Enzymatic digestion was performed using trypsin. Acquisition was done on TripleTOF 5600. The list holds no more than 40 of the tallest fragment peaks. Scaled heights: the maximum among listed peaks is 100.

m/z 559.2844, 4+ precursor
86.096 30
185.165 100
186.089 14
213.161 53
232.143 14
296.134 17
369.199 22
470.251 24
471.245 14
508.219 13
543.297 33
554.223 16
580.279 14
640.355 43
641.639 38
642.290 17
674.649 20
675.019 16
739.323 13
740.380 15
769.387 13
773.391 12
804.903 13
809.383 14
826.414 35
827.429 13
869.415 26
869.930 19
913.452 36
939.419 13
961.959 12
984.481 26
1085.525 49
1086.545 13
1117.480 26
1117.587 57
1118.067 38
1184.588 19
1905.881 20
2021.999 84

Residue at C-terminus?
R (arginine).

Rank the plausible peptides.
VLVGQEETGHVTASGEGLTHGR, 0.99

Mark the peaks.
y2 at 232.14, y3 at 369.20, y4 at 470.25, y6 at 640.36, y7 at 769.39, y8 at 826.41, y10 at 984.48, y11 at 1085.53, y12 at 1184.59, y15²⁺ at 740.38, y16²⁺ at 804.90, y17²⁺ at 869.42, y19²⁺ at 961.96, y19³⁺ at 641.64, y20 at 2022.00, y20³⁺ at 674.65, b2 at 213.16, b9 at 913.45, y8-NH3 at 809.38, y19-NH3 at 1905.88, a2 at 185.17, internal GQ at 186.09, internal TGH at 296.13, immonium L/I at 86.10